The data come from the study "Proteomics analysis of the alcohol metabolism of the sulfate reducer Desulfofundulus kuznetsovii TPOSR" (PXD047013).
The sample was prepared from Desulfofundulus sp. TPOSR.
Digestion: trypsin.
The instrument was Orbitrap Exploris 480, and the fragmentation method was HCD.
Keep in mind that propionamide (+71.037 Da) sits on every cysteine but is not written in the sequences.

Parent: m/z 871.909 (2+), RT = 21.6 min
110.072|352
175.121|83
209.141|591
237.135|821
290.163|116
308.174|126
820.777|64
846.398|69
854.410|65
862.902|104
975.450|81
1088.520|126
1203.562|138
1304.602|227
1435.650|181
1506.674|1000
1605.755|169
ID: HVAMTDLENEEAVER
Confidence: 0.99
Modifications: none | Elemental formula: C71H115N21O28S | Calculated monoisotopic mass: 1741.7941 Da | Explained intensity: 97% | Bond coverage: 9 of 14 | Source protein: GTPase Obg (obg, A0A1M6FI30) | Neutral mass: 1741.803 Da | Order not fixed by the main ion series: N9-E14
Annotated peaks:
* 175.121 = y1
* 846.398 = y7
* 975.450 = y8
* 1088.520 = y9
* 1203.562 = y10
* 1304.602 = y11
* 1435.650 = y12
* 1506.674 = y13
* 1605.755 = y14
* 237.135 = b2
* 308.174 = b3
* 290.163 = b3-H2O
* 209.141 = a2
* 862.902 = precursor-H2O^2
* 110.072 = Imm-H